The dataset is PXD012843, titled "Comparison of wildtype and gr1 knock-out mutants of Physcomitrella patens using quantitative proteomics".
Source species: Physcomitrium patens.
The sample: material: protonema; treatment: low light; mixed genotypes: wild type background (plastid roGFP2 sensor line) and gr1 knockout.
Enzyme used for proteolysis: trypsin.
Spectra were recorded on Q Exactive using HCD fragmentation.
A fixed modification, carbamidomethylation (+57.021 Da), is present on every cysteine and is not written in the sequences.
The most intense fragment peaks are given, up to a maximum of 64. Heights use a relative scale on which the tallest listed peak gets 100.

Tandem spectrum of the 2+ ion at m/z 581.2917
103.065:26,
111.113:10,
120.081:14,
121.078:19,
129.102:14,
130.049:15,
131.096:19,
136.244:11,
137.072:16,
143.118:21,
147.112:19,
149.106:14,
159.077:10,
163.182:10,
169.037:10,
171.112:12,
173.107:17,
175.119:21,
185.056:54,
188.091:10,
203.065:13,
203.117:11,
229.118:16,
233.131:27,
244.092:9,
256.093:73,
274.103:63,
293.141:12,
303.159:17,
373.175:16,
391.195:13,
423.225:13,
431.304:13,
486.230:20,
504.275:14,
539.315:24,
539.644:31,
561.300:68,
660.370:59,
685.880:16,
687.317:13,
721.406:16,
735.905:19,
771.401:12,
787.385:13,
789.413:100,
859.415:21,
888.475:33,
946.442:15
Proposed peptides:
1) DSAVEVGLSER - 99%
Modified residues: none
Precursor error: +1.3 ppm
Protein: Peroxidase (LOC112280888, A0A2K1KPP8)
Position in protein: 144-154
Organism: Physcomitrium patens
Order not fixed by the main ion series: D1-S2, S9-E10
Explained peaks: y7+ at 789.413, b3-H2O+ at 256.093, y5+ at 561.300, b3+ at 274.103, y6+ at 660.370, b2-H2O+ at 185.056, y8+ at 888.475, y1+ at 175.119, int(AV-CO) at 143.118, b4+ at 373.175, int(VE) at 229.118, y4+ at 504.275, y3+ at 391.195, b2+ at 203.065, b8+ at 771.401, int(AV) at 171.112, int(SA) at 159.077